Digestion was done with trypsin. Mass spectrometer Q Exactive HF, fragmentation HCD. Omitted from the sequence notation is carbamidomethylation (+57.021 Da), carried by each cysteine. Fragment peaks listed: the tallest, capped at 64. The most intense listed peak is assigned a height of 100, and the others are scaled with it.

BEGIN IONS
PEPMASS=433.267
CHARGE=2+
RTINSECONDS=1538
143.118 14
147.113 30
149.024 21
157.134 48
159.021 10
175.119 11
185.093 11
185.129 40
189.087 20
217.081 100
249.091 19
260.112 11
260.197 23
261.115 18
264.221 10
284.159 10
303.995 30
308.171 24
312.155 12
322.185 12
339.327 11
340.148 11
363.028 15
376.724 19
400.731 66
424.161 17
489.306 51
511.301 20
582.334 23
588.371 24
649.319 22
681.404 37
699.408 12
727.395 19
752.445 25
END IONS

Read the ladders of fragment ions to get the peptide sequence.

A neutral mass of 864.519 Da follows from the precursor at m/z 433.267 with charge 2+.

y fragments, read from the C-terminus, starting with one water and one proton (19.018):
y1 147.113: +128.095 = K
y? 511.301: +364.188 = a stretch of undetermined residues
y? 582.334: +71.033 = A
y? 681.404: +99.070 = V
y? 752.445: +71.041 = A
MH+ - last y ion: 113.08 = L/I

Combined: LAVA<364.188>K. These steps give only the mass of each gap. Mass does not tell L from I, so L stands for either.

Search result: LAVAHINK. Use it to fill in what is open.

Gap 364.188 -> HIN (364.186)
The whole peptide comes to 864.518 Da, against 864.519 measured.

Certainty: 0.98
Matched peaks: 147.113 [y1], 157.134 [a2], 185.129 [b2], 308.171 [int(VAH)], 322.185 [int(AHI)], 376.724 [y7^2], 511.301 [y4], 582.334 [y5], 681.404 [y6], 752.445 [y7]